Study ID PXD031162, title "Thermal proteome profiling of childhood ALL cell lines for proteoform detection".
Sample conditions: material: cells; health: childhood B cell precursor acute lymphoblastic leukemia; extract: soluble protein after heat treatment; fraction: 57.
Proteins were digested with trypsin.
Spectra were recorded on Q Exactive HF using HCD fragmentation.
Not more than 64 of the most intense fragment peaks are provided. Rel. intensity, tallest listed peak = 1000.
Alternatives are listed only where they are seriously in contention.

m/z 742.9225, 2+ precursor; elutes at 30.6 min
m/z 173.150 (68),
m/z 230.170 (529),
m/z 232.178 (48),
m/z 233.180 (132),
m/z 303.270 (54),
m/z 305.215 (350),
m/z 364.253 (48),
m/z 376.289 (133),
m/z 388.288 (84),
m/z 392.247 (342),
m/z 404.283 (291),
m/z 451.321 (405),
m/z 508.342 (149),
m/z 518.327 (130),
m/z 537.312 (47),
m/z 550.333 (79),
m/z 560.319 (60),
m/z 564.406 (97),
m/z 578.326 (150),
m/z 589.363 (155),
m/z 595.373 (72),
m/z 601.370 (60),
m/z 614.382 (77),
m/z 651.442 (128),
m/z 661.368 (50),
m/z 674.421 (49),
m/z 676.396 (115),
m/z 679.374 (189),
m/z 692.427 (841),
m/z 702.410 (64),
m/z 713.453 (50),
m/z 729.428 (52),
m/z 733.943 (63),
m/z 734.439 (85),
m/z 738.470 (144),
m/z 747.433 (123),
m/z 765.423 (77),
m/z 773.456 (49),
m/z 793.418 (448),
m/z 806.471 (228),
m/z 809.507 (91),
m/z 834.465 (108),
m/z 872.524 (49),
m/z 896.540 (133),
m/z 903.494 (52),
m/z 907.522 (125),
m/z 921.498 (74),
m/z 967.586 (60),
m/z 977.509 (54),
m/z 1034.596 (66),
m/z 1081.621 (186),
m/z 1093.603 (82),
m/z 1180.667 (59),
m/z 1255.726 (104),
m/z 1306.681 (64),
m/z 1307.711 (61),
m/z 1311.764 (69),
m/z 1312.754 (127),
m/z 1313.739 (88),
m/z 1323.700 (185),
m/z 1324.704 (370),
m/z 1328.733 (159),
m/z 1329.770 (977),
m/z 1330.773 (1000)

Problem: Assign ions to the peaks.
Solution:
* 451.321 = y1 +K(+304.21)
* 508.342 = y2 +G
* 595.373 = y3 +S
* 692.427 = y4 +P
* 806.471 = y5 +N
* 907.522 = y6 +T
* 1093.603 = y7 +W
* 392.247 = b1 +(+304.21)-S
* 578.326 = b2 +W
* 679.374 = b3 +T
* 793.418 = b4 +N
* 977.509 = b6 +PS
* 674.421 = y4-H2O
* 560.319 = b2-H2O
* 661.368 = b3-H2O
* 364.253 = a1
* 550.333 = a2
* 765.423 = a4
* 305.215 = intact tag

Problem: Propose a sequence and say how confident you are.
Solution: (+304.21)-SWTNPSGK(+304.21) (confident, 99%)

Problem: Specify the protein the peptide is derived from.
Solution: Tripeptidyl-peptidase 2 (TPP2, P29144), residues 102 to 109.